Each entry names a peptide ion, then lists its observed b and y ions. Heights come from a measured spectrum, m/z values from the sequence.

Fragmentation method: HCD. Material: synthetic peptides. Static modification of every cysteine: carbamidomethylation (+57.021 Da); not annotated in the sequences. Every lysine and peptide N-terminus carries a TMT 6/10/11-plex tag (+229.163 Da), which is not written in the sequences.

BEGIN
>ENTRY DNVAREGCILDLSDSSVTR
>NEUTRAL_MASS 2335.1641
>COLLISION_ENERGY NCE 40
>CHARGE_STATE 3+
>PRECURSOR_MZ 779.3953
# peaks
175.119 <53%> [y1+]  276.167 <8%> [y2+]  345.197 <19%> [b1+]  375.235 <4%> [y3+]  393.227 <8%> [b5++]  457.748 <4%> [b6++]  459.240 <13%> [b2+]  462.267 <4%> [y4+]
486.259 <3%> [b7++]  549.299 <80%> [y5+]  558.308 <24%> [b3+]  566.274 <18%> [b8++]  622.816 <18%> [b9++]  629.346 <19%> [b4+]  664.326 <9%> [y6+]  679.358 <13%> [b10++]
736.872 <100%> [b11++]  751.358 <22%> [y7+]  793.414 <12%> [b12++]  836.930 <6%> [b13++]  864.442 <54%> [y8+]  889.939 <1%> [y16++]  894.443 <35%> [b14++]  937.959 <7%> [b15++]
939.473 <2%> [y17++]  979.469 <28%> [y9+]  981.475 <7%> [b16++]  996.494 <16%> [y18++]  1081.533 <5%> [b18++]  1092.553 <24%> [y10+]  1131.541 <2%> [b8+]  1205.637 <6%> [y11+]
1244.625 <4%> [b9+]  1365.668 <2%> [y12+]  1422.689 <5%> [y13+]  1472.736 <3%> [b11+]  1551.732 <4%> [y14+]
END

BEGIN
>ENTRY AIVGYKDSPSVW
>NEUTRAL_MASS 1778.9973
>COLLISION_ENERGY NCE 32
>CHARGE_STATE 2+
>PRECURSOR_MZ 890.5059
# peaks
205.097 <4%> [y1+]  301.207 <25%> [b1+]  304.166 <3%> [y2+]  414.291 <29%> [b2+]  488.250 <5%> [y4+]  513.360 <19%> [b3+]  545.855 <7%> [b6++]  570.381 <7%> [b4+]
575.282 <2%> [y5+]  603.368 <100%> [b7++]  646.884 <27%> [b8++]  695.411 <4%> [b9++]  733.445 <4%> [b5+]  738.927 <54%> [b10++]  788.461 <61%> [b11++]  1047.567 <4%> [y7+]
1205.729 <4%> [b7+]  1210.631 <2%> [y8+]  1267.652 <8%> [y9+]  1292.761 <3%> [b8+]  1366.720 <6%> [y10+]  1479.804 <2%> [y11+]
END

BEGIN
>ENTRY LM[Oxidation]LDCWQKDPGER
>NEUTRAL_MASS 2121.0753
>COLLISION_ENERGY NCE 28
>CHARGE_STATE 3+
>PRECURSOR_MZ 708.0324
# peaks
175.119 <6%> [y1+]  458.236 <100%> [y4+]  702.848 <13%> [y9++]  718.401 <6%> [b4+]  832.931 <90%> [b9++]
END

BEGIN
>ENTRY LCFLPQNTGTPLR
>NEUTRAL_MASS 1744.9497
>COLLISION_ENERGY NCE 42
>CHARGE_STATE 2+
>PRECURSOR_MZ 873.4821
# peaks
175.119 <66%> [y1+]  288.203 <2%> [y2+]  343.254 <77%> [b1+]  385.256 <34%> [y3+]  486.303 <4%> [y4+]  503.285 <100%> [b2+]  543.325 <11%> [y5+]  644.373 <6%> [y6+]
650.353 <65%> [b3+]  758.416 <6%> [y7+]  763.437 <49%> [b4+]  886.474 <3%> [y8+]  983.527 <32%> [y9+]  988.549 <5%> [b6+]  1096.611 <7%> [y10+]  1102.592 <3%> [b7+]
1243.679 <6%> [y11+]  1260.661 <1%> [b9+]  1403.710 <7%> [y12+]
END

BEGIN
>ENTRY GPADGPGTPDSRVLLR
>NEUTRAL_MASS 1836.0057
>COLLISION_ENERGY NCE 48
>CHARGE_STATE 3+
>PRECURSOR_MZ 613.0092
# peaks
175.119 <100%> [y1+]  287.192 <48%> [b1+]  288.203 <15%> [y2+]  328.732 <2%> [y5++]  372.248 <80%> [y6++]  401.287 <18%> [y3+]  455.282 <26%> [b3+]  478.288 <3%> [y8++]
500.355 <25%> [y4+]  570.308 <68%> [b4+]  605.849 <2%> [y11++]  627.330 <46%> [b5+]  634.359 <11%> [y12++]  669.336 <3%> [b12++]  724.383 <2%> [b6+]  743.489 <5%> [y6+]
781.404 <6%> [b7+]  882.452 <2%> [b8+]  955.568 <1%> [y8+]
END